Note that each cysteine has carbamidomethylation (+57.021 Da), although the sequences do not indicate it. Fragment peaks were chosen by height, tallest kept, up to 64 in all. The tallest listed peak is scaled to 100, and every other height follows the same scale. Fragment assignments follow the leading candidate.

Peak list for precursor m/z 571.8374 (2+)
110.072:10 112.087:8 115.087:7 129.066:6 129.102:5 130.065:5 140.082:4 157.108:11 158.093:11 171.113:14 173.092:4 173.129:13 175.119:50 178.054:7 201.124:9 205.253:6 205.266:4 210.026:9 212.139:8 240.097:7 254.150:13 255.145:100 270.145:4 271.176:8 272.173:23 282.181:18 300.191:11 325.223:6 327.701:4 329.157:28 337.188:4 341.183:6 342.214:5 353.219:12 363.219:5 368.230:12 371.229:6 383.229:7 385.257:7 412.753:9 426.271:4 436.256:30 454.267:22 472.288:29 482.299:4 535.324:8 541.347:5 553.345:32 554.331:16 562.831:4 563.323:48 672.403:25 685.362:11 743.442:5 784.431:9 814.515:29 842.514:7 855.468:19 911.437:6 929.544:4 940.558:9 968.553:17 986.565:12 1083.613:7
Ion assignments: 175.119 [y1] | 563.323 [p-NH3^2] | 814.515 [y8] | 329.157 [b3] | 855.468 [b9] | 968.553 [b10] | 986.565 [y10] | 157.108 [y1-H2O] | 685.362 [b7] | 158.093 [y1-NH3] | 940.558 [a10] | 784.431 [b8] | 112.087 [R-NH3 immonium] | 271.176 [y2-NH3] | 342.214 [y3-NH3] | 562.831 [p-H2O^2] | 929.544 [y9]
Rank 1: RGDAATIVALR - confident, 99%
Molecular formula: C48H87N17O15
Theoretical neutral mass: 1141.6568 Da
Mass error: +3.1 ppm
Protein match: Nucleus accumbens-associated protein 2 (NACC2, Q96BF6)
Species: Homo sapiens
Observed mass: 1141.660 Da

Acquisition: The biological source of the sample is Homo sapiens. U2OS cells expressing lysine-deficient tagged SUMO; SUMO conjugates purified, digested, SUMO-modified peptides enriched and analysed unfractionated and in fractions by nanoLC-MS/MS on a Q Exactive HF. Conditions of this sample: strain: U2OS; material: cells; method: Q Exactive HF. Digest: trypsin. Acquired with HCD fragmentation.